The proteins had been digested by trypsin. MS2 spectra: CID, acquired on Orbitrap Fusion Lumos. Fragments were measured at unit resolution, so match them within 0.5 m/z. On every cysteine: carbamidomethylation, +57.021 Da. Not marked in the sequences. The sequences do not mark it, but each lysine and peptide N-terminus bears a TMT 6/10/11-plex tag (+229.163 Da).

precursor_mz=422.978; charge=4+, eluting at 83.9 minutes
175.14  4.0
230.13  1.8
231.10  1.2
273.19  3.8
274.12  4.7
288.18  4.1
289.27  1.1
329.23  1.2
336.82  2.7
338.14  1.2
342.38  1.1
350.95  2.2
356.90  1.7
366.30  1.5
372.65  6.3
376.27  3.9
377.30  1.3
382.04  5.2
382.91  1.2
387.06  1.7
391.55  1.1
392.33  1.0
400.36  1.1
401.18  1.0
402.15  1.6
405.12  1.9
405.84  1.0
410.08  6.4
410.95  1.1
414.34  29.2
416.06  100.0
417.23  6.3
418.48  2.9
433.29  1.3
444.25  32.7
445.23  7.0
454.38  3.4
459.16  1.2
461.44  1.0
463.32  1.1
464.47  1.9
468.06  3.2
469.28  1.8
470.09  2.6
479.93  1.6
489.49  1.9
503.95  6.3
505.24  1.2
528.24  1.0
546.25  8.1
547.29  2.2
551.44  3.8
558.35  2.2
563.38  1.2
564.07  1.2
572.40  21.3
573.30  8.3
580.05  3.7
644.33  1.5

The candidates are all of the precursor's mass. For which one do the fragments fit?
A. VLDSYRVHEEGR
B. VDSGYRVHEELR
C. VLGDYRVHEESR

Which one? B, VDSGYRVHEELR. b and y ions matched in the spectrum: 7 for A, 20 for B and 7 for C.

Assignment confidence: 0.99
Matched peaks: 175.14: y1, 288.18: y2, 546.25: y4, 551.44: y8 2+, 416.06: y10 3+, 444.25: b2, 503.95: b7 2+, 572.40: b8 2+, 547.29: y4 isotope